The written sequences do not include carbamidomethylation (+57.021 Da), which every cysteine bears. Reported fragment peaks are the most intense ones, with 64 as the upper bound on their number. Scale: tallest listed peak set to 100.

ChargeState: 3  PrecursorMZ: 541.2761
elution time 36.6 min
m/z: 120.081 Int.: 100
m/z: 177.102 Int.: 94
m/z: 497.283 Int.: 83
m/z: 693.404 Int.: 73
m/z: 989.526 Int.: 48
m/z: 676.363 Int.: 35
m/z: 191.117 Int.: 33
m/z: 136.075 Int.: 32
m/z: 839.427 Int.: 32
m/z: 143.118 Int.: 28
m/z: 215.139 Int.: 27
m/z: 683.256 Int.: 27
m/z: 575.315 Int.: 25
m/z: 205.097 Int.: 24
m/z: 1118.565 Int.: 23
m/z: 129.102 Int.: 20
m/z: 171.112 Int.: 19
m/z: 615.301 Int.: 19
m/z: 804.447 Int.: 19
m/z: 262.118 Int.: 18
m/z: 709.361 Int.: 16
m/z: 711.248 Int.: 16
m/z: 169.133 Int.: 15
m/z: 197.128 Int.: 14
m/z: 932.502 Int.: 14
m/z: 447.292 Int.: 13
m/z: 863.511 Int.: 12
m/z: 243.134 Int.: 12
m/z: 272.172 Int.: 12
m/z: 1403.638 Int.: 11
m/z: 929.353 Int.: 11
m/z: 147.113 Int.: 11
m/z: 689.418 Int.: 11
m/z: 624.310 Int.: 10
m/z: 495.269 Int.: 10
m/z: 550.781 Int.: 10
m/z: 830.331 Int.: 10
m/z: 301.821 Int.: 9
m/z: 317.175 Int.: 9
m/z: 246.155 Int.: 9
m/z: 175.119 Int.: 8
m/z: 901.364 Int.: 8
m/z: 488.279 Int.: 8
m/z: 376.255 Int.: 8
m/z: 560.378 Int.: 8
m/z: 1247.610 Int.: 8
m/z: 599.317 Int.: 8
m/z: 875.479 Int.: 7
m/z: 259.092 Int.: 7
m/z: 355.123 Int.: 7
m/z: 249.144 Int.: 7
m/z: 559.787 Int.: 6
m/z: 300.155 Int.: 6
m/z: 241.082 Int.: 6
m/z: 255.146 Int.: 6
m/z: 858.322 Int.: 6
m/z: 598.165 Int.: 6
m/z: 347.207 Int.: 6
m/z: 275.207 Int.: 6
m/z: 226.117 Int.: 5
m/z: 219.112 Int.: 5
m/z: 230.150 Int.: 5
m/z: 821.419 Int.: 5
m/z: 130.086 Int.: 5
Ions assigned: 147.113 -> y1; 275.207 -> y2; 376.255 -> y3; 447.292 -> y4; 560.378 -> y5; 689.418 -> y6; 804.447 -> y7; 875.479 -> y8; 932.502 -> y9; 989.526 -> y10; 495.269 -> y10^2+; 1118.565 -> y11; 559.787 -> y11^2+; 1247.610 -> y12; 624.310 -> y12^2+; 709.361 -> y14^2+; 205.097 -> b2; 262.118 -> b3; 129.102 -> y1-H2O; 130.086 -> y1-NH3; 550.781 -> y11-H2O^2+; 615.301 -> y12-H2O^2+; 177.102 -> a2; 143.118 -> int(GL-CO); 171.112 -> int(GL); 215.139 -> int(LE-CO); 230.150 -> int(TK); 241.082 -> int(EE-H2O); 243.134 -> int(LE); 259.092 -> int(EE); 300.155 -> int(GLE); 120.081 -> imm(F)
Sequence: GFGLEEGGADELATKK (99%)
Modified residues: none | Formula: C70H112N18O26 | Calculated monoisotopic mass: 1620.7995 Da | Explained intensity: 53% | Protein match: Coatomer subunit alpha (SMACR_03535, A0A8S8ZZB5) | Protein positions: 853-868 | Order taken from the database: G1-F2

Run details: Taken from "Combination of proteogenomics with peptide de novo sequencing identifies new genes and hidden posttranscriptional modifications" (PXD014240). The sample comes from Sordaria macrospora. Conditions of this sample: strain: R19027 (wild type); genotype: wild type; genome: PRJNA391581; material: mycelium; time: 7 days; medium: BMM liquid medium; method: trypsin digestion, pH 8. Proteins were proteolysed with trypsin.